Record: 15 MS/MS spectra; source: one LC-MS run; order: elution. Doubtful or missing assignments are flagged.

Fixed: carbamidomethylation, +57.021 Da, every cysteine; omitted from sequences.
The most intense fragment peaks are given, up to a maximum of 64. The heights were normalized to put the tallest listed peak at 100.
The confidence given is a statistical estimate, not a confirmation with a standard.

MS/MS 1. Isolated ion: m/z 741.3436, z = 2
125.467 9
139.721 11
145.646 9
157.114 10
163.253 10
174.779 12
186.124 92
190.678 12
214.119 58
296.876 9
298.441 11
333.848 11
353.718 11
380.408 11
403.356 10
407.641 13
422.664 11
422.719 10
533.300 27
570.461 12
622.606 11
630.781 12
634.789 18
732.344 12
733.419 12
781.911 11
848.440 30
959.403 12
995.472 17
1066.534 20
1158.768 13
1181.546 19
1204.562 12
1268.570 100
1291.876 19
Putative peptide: NVSDAM[Oxidation]DSLSK[Succinyl]AK [55%]; or NVSDAM[Oxidation]DSLSKAK[Succinyl] [45%]
Same sequence; the site is what is uncertain.
Source protein: Mitochondrial outer membrane protein OM45 (OM45, P16547)
Assigned peaks, taking the likeliest candidate: y(11) (1268.570); a(2) (186.124); b(2) (214.119); y(7) (848.440); y(4) (533.300); y(10) (1181.546); y(11)(2+) (634.789); y(8) (995.472); p-H2O(2+) (732.344); y(6) (733.419)

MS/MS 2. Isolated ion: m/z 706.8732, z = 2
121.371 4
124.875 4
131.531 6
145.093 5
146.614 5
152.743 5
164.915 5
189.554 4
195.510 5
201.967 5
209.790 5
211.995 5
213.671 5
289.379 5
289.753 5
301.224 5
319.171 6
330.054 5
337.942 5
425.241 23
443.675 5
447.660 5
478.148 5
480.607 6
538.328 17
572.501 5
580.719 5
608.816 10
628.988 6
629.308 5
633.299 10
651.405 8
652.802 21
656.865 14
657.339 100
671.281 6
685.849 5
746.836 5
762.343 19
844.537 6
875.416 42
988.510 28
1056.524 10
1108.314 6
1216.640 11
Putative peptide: VPK[Succinyl]IIENAEGSR [99%]
Molecular formula: C60H101N17O22
Calculated monoisotopic mass: 1411.7307 Da
Error: +0.8 ppm
Bonds covered: 7 of 11
Source protein: Import motor subunit, mitochondrial (SSC1, P0CS90)
Order not fixed by the main ion series: N7-E9, G10-R12
Assigned peaks: y(11)(2+) (657.339); y(8) (875.416); y(9) (988.510); b(3) (425.241); y(7) (762.343); b(4) (538.328); y(10) (1216.640); y(6) (633.299); y(10)(2+) (608.816); b(5) (651.405); y(3) (319.171)

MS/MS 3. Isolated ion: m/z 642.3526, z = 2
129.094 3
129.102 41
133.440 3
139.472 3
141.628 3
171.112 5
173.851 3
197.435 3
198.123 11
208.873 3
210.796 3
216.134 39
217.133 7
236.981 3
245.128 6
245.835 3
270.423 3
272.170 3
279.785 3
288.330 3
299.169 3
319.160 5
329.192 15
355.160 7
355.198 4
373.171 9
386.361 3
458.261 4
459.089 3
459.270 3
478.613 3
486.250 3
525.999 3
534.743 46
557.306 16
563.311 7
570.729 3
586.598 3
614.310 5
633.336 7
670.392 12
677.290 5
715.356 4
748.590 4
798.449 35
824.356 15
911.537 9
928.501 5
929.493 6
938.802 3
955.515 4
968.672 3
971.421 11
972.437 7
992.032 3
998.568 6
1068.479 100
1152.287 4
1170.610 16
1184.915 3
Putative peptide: IGDSIQIK[Succinyl]GPR [99%]
Molecular formula: C55H94N16O19
Calculated monoisotopic mass: 1282.6881 Da
Error: +2.0 ppm
Bonds covered: 9 of 10
Source protein: NADH-cytochrome b5 reductase 1 (CBR1, P38626)
Order not fixed by the main ion series: P10-R11
Assigned peaks: y(6) (798.449); y(4) (557.306); y(10) (1170.610); y(3) (329.192); y(5) (670.392); y(7) (911.537); b(4) (373.171); p-H2O(2+) (633.336); b(4)-H2O (355.160); y(8) (998.568); b(2) (171.112); b(6) (614.310); b(8) (955.515); a(5) (458.261); b(5) (486.250); y(2) (272.170)

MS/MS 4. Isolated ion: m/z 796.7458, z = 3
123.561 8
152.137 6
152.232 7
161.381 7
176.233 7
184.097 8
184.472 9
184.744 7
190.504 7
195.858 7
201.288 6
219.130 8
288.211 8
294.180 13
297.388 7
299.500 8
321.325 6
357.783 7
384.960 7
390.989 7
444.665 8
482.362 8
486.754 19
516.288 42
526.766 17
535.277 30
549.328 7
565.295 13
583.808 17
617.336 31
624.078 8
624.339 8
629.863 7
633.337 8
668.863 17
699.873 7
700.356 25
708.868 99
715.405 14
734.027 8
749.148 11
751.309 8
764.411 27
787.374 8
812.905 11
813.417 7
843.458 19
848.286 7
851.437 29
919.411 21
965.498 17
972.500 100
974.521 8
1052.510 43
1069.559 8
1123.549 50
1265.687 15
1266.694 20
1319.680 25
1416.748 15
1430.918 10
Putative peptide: KTVSK[Succinyl]AQEPPVASNSFTPFPR [75%]; or K[Succinyl]TVSKAQEPPVASNSFTPFPR [25%]
Same sequence; the site is what is uncertain.
Source protein: Dihydrolipoyllysine-residue succinyltransferase component of 2-oxoglutarate dehydrogenase complex, mitochondrial (KGD2, P19262)
Assigned peaks, taking the likeliest candidate: b(8) (972.500); y(13)(2+) (708.868); y(10) (1123.549); y(9) (1052.510); y(4) (516.288); y(5) (617.336); b(9)(2+) (535.277); y(7) (851.437); y(6) (764.411); y(13)-NH3(2+) (700.356); y(12) (1319.680); b(11) isotope (1266.694); b(7) (843.458); b(8)(2+) (486.754); y(8) (965.498); y(9)(2+) (526.766); b(12)(2+) (668.863); b(10)(2+) (583.808); y(13) (1416.748); b(11) (1265.687); b(6) (715.405); int(PPV) (294.180); b(15)(2+) (812.905); b(11)-H2O(2+) (624.339); b(11)(2+) (633.337); b(9) (1069.559); y(13)-H2O(2+) (699.873)

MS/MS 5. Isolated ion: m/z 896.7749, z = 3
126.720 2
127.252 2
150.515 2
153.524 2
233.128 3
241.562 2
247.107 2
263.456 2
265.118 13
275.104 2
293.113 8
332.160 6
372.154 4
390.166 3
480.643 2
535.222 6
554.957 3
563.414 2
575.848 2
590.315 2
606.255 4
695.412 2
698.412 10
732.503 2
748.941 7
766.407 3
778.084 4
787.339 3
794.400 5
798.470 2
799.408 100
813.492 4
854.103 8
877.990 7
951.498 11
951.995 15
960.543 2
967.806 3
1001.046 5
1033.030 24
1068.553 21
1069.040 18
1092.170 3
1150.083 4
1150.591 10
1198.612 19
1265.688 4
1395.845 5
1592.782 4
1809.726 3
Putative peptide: EYPYAYM[Oxidation]EETPGSK[Succinyl]IKPQTVIK [50%]; or EYPYAYM[Oxidation]EETPGSKIK[Succinyl]PQTVIK [20%]; or EYPYAYM[Oxidation]EETPGSKIKPQTVIK[Succinyl] [15%]
Same sequence; the site is what is uncertain.
Source protein: Acetolactate synthase catalytic subunit, mitochondrial (ILV2, P07342)
Assigned peaks, taking the likeliest candidate: y(20)(3+) (799.408); y(17)(2+) (1033.030); y(18)(2+) (1068.553); y(20)(2+) (1198.612); y(16)(2+) isotope (951.995); a(2) (265.118); y(16)(2+) (951.498); y(12)(2+) (698.412); y(19)(2+) isotope (1150.591); b(2) (293.113); y(15)(2+) (877.990); y(13)(2+) (748.941); b(4)-H2O (535.222); int(PYA) (332.160); y(12) (1395.845); y(19)(2+) (1150.083); b(5)-H2O (606.255); b(3)-H2O (372.154); b(6) (787.339); b(3) (390.166); b(2)-H2O (275.104)

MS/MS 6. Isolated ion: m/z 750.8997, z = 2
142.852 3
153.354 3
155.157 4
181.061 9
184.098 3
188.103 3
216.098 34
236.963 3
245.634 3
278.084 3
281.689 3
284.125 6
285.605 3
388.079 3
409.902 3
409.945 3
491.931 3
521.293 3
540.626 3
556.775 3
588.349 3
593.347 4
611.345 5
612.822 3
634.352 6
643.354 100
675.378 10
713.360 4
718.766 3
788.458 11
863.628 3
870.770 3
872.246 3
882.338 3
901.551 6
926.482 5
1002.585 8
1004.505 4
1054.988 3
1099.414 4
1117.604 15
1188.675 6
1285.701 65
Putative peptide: SQAESLPIVSNKK[Succinyl] [40%]
Assigned peaks: y(11)(2+) (643.354); y(11) (1285.701); b(2) (216.098); y(6) (788.458); y(5) (675.378); y(11)-H2O(2+) (634.352); b(7) (713.360); a(2) (188.103)

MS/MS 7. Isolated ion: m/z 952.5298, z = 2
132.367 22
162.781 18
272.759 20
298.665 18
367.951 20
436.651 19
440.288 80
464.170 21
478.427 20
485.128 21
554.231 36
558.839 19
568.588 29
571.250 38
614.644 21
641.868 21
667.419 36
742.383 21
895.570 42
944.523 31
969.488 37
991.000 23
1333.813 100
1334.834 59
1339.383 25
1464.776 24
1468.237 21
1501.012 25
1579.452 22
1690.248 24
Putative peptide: LNDNNPK[Succinyl]LITAVAPPVK [60%]
Assigned peaks: y(12) (1333.813); y(4) (440.288); y(9) (895.570); b(5) (571.250); b(13) (1464.776)

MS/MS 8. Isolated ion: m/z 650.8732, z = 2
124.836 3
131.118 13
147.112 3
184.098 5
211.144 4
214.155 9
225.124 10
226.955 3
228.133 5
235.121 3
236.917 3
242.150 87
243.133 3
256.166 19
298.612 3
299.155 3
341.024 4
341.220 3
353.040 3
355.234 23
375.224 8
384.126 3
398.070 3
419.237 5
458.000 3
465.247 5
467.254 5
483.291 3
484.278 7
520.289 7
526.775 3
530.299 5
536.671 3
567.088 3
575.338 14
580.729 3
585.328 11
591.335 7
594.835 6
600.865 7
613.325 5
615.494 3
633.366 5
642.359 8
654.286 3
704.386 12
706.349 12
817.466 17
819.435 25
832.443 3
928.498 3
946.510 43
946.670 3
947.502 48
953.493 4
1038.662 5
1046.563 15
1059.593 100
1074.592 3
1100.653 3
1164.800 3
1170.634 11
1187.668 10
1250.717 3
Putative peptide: IQIELESLK[Succinyl]K [90%]; or IQIELESLKK[Succinyl] [10%]
Same sequence; the site is what is uncertain.
Molecular formula: C58H101N13O20
Calculated monoisotopic mass: 1299.7286 Da
Error: +2.5 ppm
Bonds covered: 7 of 9
Source protein: Heat shock protein 78, mitochondrial (HSP78, P33416)
Order not fixed by the main ion series: I1-Q2, S7-L8
Assigned peaks, taking the likeliest candidate: y(8) (1059.593); b(2) (242.150); y(7) (946.510); b(3) (355.234); y(6) (817.466); y(4) (575.338); y(5) (704.386); y(9)-NH3 (1170.634); y(9)-H2O(2+) (585.328); b(2)-NH3 (225.124); a(2) (214.155); y(2) (375.224); p-NH3(2+) (642.359); b(4) (484.278); y(7)-NH3(2+) (465.247); y(8)(2+) (530.299); b(4)-NH3 (467.254); y(7)-H2O (928.498); int(IE) (243.133); y(1) (147.112)

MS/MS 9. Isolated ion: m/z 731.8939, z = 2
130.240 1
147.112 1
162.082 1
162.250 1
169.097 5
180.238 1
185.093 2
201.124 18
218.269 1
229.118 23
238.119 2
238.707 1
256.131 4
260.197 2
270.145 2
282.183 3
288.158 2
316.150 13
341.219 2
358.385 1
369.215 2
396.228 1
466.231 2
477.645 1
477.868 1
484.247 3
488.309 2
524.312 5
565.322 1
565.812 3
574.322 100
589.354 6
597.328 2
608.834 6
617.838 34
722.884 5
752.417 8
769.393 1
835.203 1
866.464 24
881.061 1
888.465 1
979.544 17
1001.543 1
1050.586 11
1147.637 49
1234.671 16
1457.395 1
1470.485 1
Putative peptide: DLSPAINYTK[Succinyl]LK [98%]
Molecular formula: C66H107N15O22
Calculated monoisotopic mass: 1461.7715 Da
Error: +1.2 ppm
Bonds covered: 10 of 11
Source protein: Cytochrome b-c1 complex subunit 2, mitochondrial (QCR2, P07257)
Order not fixed by the main ion series: D1-L2
Assigned peaks: y(9)(2+) (574.322); y(9) (1147.637); y(10)(2+) (617.838); y(6) (866.464); b(2) (229.118); a(2) (201.124); y(7) (979.544); y(10) (1234.671); b(3) (316.150); y(8) (1050.586); y(5) (752.417); y(10)-H2O(2+) (608.834); y(4) (589.354); p-H2O(2+) (722.884); int(PA) (169.097); int(SPA) (256.131); y(9)-NH3(2+) (565.812); int(PAI) (282.183); a(3) (288.158); int(LSPA) (369.215); b(6) (597.328); y(3) (488.309); y(2) (260.197); int(SP) (185.093); b(5)-H2O (466.231); int(SPA-H2O) (238.119); int(PAIN) (396.228); y(9)-H2O(2+) (565.322); y(1) (147.112)

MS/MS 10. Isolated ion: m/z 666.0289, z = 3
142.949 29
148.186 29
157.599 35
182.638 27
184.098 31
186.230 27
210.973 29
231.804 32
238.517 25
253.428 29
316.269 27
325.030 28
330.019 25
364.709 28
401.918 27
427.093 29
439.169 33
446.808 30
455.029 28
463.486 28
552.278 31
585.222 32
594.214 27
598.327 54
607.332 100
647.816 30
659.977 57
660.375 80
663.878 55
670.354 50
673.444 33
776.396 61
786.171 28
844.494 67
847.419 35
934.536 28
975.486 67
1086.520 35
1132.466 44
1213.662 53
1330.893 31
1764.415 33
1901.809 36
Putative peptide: AAVEEGILPGGGTALVK[Succinyl]ASR [60%]
Assigned peaks: y(12)(2+) (607.332); y(5) (660.375); y(7) (844.494); y(13)(2+) (663.878); y(12)-H2O(2+) (598.327); y(12) (1213.662); b(7) (670.354)

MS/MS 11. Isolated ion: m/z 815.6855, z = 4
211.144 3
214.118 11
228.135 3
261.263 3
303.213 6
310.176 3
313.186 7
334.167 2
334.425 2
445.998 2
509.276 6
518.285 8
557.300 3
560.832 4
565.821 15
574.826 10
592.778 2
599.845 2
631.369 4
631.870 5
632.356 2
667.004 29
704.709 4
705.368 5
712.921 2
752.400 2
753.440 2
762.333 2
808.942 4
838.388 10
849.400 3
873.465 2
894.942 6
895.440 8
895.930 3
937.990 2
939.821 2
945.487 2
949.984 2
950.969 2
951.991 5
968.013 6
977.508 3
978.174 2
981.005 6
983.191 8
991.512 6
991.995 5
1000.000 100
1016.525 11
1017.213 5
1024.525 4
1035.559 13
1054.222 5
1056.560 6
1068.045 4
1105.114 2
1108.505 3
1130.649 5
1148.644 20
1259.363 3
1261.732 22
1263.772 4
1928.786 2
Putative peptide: VNVIGGHSGITIIPLISQTNHK[Succinyl]LM[Oxidation]SDDKR [80%]; or VNVIGGHSGITIIPLISQTNHKLM[Oxidation]SDDK[Succinyl]R [10%]
Same sequence; the site is what is uncertain.
Source protein: Malate dehydrogenase, mitochondrial (MDH1, P17505)
Assigned peaks, taking the likeliest candidate: y(16)(2+) (1000.000); y(16)(3+) (667.004); b(13) (1261.732); b(12) (1148.644); b(12)-H2O(2+) (565.821); b(11) (1035.559); b(2) (214.118); y(13)(2+) (838.388); b(12)(2+) (574.826); b(11)(2+) (518.285); y(14)(2+) isotope (895.440); y(26)(3+) (983.191); b(3) (313.186); y(2) (303.213); b(11)-H2O(2+) (509.276); y(14)(2+) (894.942); y(28)(3+) (1054.222); b(13)(2+) isotope (631.870); b(13)(2+) (631.369); int(IGG) (228.135); int(IP) (211.144); y(25)(3+) (945.487)

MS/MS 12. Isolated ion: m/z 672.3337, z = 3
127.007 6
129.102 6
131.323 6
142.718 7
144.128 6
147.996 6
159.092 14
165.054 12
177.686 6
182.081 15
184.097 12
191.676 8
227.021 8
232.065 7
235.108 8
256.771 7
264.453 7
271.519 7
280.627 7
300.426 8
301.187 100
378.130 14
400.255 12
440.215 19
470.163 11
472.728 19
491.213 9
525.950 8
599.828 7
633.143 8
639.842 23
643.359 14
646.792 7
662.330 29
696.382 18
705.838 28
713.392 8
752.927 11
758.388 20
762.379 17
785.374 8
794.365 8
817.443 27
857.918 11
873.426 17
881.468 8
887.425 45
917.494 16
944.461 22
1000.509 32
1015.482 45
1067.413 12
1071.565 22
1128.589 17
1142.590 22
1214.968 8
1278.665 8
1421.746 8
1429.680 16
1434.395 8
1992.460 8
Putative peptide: KDGASWK[Succinyl]AAIEDGWVPGK [90%]; or K[Succinyl]DGASWKAAIEDGWVPGK [5%]
Same sequence; the site is what is uncertain.
Molecular formula: C91H135N23O29
Calculated monoisotopic mass: 2013.9796 Da
Error: -0.2 ppm
Bonds covered: 9 of 17
Source protein: Ketol-acid reductoisomerase, mitochondrial (ILV5, P06168)
Order not fixed by the main ion series: K1-K7, P16-K18
Assigned peaks, taking the likeliest candidate: y(3) (301.187); b(9) (1015.482); y(8) (887.425); y(9) (1000.509); y(11) (1142.590); y(10) (1071.565); b(8) (944.461); y(7) (758.388); b(8)(2+) (472.728); b(10) (1128.589); b(7) (873.426); b(13) (1429.680); y(6) (643.359); Imm-W (159.092); y(4) (400.255); b(15)(2+) (857.918); y(1)-H2O (129.102)

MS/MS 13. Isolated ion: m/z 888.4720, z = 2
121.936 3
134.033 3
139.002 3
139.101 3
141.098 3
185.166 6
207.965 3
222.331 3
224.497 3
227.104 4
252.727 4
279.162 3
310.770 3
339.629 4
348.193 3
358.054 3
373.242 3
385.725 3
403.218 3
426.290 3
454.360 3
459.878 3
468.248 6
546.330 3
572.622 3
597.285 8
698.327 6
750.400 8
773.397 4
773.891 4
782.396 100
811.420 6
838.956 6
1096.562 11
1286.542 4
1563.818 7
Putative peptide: VLPELQGK[Succinyl]LTGM[Oxidation]AFR [90%]
Molecular formula: C79H130N20O24S
Calculated monoisotopic mass: 1774.9288 Da
Error: +0.4 ppm
Bonds covered: 6 of 14
Order not fixed by the main ion series: P3-Q6, G7-K8, G11-R15
Assigned peaks: y(13)(2+) (782.396); y(9) (1096.562); y(5) (597.285); y(13)-CH4SO(2+) (750.400); y(13) (1563.818); a(2) (185.166); y(14)(2+) (838.956); int(PELQ) (468.248); y(7) (811.420); y(6) (698.327); y(13)-NH3(2+) (773.891); y(13)-H2O(2+) (773.397); int(PE) (227.104)

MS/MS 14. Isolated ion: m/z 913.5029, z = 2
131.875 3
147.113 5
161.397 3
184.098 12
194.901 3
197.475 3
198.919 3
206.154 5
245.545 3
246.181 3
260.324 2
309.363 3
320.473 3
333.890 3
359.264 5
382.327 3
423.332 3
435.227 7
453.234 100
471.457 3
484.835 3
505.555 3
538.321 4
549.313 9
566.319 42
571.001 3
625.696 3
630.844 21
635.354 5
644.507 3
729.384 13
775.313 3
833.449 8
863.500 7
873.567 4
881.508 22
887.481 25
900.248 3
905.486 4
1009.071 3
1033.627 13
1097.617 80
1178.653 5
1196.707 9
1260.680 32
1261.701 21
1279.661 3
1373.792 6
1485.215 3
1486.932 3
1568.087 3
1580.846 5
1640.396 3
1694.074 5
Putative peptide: [Gln->pyro-Glu]-QLK[Succinyl]IYPLPHM[Oxidation]FIVK [99%]
Molecular formula: C89H136N18O21S
Calculated monoisotopic mass: 1824.9848 Da
Error: +3.5 ppm
Bonds covered: 7 of 13
Source protein: Succinate dehydrogenase [ubiquinone] iron-sulfur subunit, mitochondrial (SDH2, P21801)
Order not fixed by the main ion series: Q1-K3, P6-L7, P8-F11
Assigned peaks: b(3) (453.234); y(9) (1097.617); b(4) (566.319); y(10) (1260.680); y(7) (887.481); y(10)(2+) (630.844); b(5) (729.384); y(9)(2+) (549.313); b(3)-H2O (435.227); y(1) (147.113); y(3) (359.264); a(4) (538.321); y(2) (246.181)

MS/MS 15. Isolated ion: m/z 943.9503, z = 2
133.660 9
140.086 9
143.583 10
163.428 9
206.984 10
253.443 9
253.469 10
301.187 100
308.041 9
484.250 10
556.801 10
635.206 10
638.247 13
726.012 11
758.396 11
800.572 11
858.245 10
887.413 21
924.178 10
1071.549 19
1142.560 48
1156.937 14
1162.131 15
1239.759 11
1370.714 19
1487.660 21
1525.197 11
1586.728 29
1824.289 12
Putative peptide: DGASWK[Succinyl]AAIEDGWVPGK [90%]
Molecular formula: C85H123N21O28
Calculated monoisotopic mass: 1885.8846 Da
Error: +0.7 ppm
Bonds covered: 6 of 16
Source protein: Ketol-acid reductoisomerase, mitochondrial (ILV5, P06168)
Order not fixed by the main ion series: D1-W5, K6-A7, A8-I9, D11-W13, P15-K17
Assigned peaks: y(3) (301.187); b(14) (1586.728); y(8) (887.413); b(13) (1487.660); y(12) (1370.714); y(10) (1071.549); y(7) (758.396)

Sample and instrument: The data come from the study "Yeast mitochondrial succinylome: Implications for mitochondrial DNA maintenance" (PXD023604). Origin (species): Saccharomyces cerevisiae. The study maps lysine succinylation of proteins in purified mitochondria of Saccharomyces cerevisiae. Mitoplasts from wild type and an LSC1 deletion strain (succinyl-CoA ligase subunit) were analysed in biological triplicates, with anti-succinyllysine enrichment and a protein background aliquot. Mitoplast proteins acetone-precipitated, reduced, alkylated, trypsin-digested, oxidised with H2O2, C18 SPE; 5% kept for protein background, 95% enriched with anti-succinyllysine antibody resin; LC-MS/MS on LTQ Orbitrap Elite. Experimental condition: material: mitochondria (mitoplasts); genotype: wild type; extract: anti-succinyllysine enrichment. The digest was prepared with trypsin. The instrument in this experiment was LTQ Orbitrap Elite; ions were fragmented by HCD.